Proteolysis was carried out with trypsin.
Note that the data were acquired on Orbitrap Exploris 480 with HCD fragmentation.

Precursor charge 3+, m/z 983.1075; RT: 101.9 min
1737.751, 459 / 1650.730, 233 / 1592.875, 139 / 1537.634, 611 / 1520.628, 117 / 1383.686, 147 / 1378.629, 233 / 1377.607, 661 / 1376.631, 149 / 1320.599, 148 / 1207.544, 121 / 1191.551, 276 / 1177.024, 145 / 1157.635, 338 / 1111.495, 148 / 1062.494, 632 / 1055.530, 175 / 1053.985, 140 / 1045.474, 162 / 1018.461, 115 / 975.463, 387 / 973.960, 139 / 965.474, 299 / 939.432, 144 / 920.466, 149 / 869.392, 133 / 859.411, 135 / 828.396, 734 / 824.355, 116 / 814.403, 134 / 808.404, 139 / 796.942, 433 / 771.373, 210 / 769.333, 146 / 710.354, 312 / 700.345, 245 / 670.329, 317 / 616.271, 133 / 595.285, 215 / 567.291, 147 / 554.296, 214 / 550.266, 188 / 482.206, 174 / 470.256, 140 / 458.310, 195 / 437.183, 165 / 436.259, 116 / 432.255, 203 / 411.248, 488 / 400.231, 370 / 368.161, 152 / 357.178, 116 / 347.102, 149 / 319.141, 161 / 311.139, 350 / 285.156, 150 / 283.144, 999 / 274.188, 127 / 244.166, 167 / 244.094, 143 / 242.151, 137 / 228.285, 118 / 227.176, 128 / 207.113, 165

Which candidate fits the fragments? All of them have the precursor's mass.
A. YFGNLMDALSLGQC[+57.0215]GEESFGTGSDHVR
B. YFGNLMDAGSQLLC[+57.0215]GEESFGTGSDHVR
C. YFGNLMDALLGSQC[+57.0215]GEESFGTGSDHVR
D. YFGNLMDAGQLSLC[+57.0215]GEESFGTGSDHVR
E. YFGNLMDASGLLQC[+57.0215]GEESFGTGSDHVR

Candidate D. b and y ion matches: 20 for A, 21 for B, 20 for C, 23 for D and 20 for E.

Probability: 0.99
Annotation:
242.151 int QL
244.094 int DAG
274.188 y2
283.144 a2
285.156 int GNL
311.139 b2
319.141 int FGN
347.102 int C[+57.0215]GE
368.161 b3
411.248 y3
482.206 b4
567.291 a5
595.285 b5
670.329 y6
769.333 y14^2
771.373 y7
828.396 y8
869.392 y16^2
975.463 y9
1018.461 y19^2
1045.474 y10-17
1053.985 y20^2
1062.494 y10
1111.495 y21^2
1177.024 y22^2
1191.551 y11
1320.599 y12
1377.607 y13
1520.628 y14-17
1537.634 y14
1650.730 y15
1737.751 y16